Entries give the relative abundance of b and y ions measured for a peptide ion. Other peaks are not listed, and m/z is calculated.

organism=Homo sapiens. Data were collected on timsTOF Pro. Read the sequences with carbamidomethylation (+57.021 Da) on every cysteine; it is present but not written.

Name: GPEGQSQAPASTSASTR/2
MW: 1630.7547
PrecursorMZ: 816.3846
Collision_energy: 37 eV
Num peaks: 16
284.124 41 b3
341.146 57 b4
363.199 63 y3
434.236 46 y4
469.204 47 b5
521.268 44 y5
556.236 57 b6
622.315 89 y6
684.295 54 b7
709.348 41 y7
755.332 66 b8
877.437 100 y9
923.422 13 b10
948.474 38 y10
1076.533 34 y11
1163.565 27 y12

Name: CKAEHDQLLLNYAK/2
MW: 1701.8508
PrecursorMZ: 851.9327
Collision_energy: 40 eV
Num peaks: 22
218.150 78 y2
289.133 86 b2
360.170 63 b3
381.213 46 y3
489.213 68 b4
495.256 71 y4
608.340 100 y5
626.271 89 b5
721.424 56 y6
741.298 62 b6
834.508 11 y7
869.357 69 b7
962.567 93 y8
982.441 59 b8
1077.594 11 y9
1095.525 24 b9
1208.609 26 b10
1214.653 29 y10
1322.652 71 b11
1343.695 11 y11
1414.733 47 y12
1485.715 62 b12

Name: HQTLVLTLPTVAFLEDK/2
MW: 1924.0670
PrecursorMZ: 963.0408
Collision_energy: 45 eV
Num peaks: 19
262.140 32 y2
266.125 100 b2
367.172 38 b3
391.182 39 y3
480.257 37 b4
504.266 67 y4
579.325 52 b5
651.335 48 y5
692.409 75 b6
722.372 35 y6
793.457 32 b7
906.541 25 b8
1019.541 38 y9
1104.641 8 b10
1132.625 13 y10
1233.672 33 y11
1346.757 17 y12
1445.825 36 y13
1558.909 6 y14